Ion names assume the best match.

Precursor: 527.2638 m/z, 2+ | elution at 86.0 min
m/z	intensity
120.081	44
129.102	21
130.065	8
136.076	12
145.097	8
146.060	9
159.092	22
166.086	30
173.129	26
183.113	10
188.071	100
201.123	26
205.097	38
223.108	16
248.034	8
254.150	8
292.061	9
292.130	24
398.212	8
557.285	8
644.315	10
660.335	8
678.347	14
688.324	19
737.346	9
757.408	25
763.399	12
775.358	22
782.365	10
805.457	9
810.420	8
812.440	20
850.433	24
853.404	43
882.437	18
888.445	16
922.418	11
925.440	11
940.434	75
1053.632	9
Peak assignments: 166.086 y1 | 782.365 y6 | 853.404 y7 | 940.434 y8 | 201.123 b2 | 888.445 b8 | 922.418 y8-H2O | 183.113 b2-H2O | 254.150 b3-H2O | 173.129 a2 | 120.081 Imm-F | 159.092 Imm-W
Potential peptides:
* ISAGKNWMF: secure, 99%
PTMs: none | Molecular formula: C49H72N12O12S | Bond coverage: 4 of 8 | From protein: Calcium homeostasis endoplasmic reticulum protein (CHERP, Q8IWX8) | Position in protein: 173-181 | Measured neutral mass: 1052.513 Da | Order not fixed by the main ion series: G4-M8

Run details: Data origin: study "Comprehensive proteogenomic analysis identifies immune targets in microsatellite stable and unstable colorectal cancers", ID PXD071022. The sample is from Homo sapiens. Sample details: material: primary tumor tissue (colon); clinical group: colorectal adenocarcinoma; extract: HLA class I peptides (W6/32 immunoprecipitation). The analysis was done without digesting the sample with a protease. Acquisition instrument: Orbitrap Ascend.